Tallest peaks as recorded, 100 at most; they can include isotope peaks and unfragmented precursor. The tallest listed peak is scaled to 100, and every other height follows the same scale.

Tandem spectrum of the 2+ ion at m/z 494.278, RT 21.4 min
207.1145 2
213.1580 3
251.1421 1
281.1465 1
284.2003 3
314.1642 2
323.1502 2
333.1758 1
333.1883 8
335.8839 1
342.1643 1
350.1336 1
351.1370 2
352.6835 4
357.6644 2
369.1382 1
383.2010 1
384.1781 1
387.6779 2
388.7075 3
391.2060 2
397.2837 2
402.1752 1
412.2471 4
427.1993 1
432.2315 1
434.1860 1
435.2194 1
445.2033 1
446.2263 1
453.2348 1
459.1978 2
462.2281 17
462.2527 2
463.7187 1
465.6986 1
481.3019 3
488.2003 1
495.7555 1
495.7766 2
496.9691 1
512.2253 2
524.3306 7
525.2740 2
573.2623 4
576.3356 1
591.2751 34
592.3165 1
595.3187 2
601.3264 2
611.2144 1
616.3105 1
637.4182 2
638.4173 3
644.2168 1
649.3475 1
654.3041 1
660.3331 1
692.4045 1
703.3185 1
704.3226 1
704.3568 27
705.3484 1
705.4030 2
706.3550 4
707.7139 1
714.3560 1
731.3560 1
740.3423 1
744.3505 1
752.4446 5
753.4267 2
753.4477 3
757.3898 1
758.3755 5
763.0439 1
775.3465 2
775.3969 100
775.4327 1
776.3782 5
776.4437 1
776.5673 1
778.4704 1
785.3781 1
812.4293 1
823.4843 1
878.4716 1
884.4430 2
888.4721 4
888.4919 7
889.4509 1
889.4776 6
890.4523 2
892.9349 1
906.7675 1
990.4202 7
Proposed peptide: VIALEEGTR [near certain]
Formula: C42H74N12O15; Theoretical neutral mass: 986.5397 Da; Backbone bonds with an ion: 6 of 8; Neutral mass: 986.541 Da
Fragment matches: 333.19 (y3+), 462.23 (y4+), 591.28 (y5+), 704.36 (y6+), 352.68 (y6++), 775.40 (y7+), 888.47 (y8+), 213.16 (b2+), 284.20 (b3+), 397.28 (b4+), 445.20 (y4-NH3+), 573.26 (y5-H2O+), 757.39 (y7-H2O+), 758.38 (y7-NH3+)

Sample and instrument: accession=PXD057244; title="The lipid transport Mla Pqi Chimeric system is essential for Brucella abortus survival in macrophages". The biological source of the sample is Brucella abortus. Protease for the digest: trypsin. Acquired on timsTOF Pro.